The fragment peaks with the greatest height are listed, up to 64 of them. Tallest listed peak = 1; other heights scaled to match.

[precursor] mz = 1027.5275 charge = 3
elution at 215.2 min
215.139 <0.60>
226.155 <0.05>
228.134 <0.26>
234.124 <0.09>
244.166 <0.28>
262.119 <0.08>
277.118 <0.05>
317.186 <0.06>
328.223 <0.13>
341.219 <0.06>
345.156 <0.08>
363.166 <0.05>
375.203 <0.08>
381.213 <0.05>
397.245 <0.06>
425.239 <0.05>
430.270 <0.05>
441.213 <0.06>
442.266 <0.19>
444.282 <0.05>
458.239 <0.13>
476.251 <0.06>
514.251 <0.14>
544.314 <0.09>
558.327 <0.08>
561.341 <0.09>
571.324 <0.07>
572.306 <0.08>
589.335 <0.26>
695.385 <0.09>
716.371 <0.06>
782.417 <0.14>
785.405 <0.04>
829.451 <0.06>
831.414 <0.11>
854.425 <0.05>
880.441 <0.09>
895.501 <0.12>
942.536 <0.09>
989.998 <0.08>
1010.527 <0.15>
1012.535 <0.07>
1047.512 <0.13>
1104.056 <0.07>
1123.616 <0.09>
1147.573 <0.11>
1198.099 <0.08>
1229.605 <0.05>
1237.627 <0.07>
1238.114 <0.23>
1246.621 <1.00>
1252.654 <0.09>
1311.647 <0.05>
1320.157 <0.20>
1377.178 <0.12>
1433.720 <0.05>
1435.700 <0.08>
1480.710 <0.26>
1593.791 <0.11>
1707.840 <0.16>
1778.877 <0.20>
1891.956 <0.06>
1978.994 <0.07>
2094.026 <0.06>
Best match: TLLNFPTSIDSLANLC[Nethylmaleimide]ELDLSHNSLPK [secure, 99%]
Chemical formula: C136H218N34O45S
Calculated monoisotopic mass: 3079.5536 Da
Precursor mass error: +2.3 ppm
Share of listed intensity explained: 82%
Cleavages seen: 23 of 26
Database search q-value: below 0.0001
Taxon: Drosophila melanogaster
Observed mass: 3079.561 Da
Residues the ladder does not order: T1-L2, S24-L25, P26-K27
Assignments: {"y2": 244.166, "y4": 444.282, "y5": 558.327, "y6": 695.385, "y7": 782.417, "y8": 895.501, "y9": 1010.527, "y10": 1123.616, "y11": 1252.654, "y12": 1480.710, "y13": 1593.791, "y14": 1707.840, "y14^2+": 854.425, "y15": 1778.877, "y16": 1891.956, "y17": 1978.994, "y17^2+": 989.998, "y18": 2094.026, "y18^2+": 1047.512, "y19^2+": 1104.056, "y20^2+": 1147.573, "y21^2+": 1198.099, "y22^2+": 1246.621, "y23^2+": 1320.157, "y24^2+": 1377.178, "y25^2+": 1433.720, "b2": 215.139, "b3": 328.223, "b4": 442.266, "b5": 589.335, "y2-H2O": 226.155, "y22-H2O^2+": 1237.627, "y22-NH3^2+": 1238.114, "y23-NH3^2+": 1311.647, "b4-NH3": 425.239, "b5-H2O": 571.324, "b5-NH3": 572.306, "a5": 561.341, "int LN": 228.134, "int NF-CO": 234.124, "int NF": 262.119, "int LLN": 341.219, "int LNF": 375.203, "int PTSID": 514.251}

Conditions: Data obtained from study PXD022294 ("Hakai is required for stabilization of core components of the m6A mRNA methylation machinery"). Sample from Drosophila melanogaster. Peptides were generated by digestion with trypsin. Precursors were fragmented using HCD; instrument: Q Exactive Plus.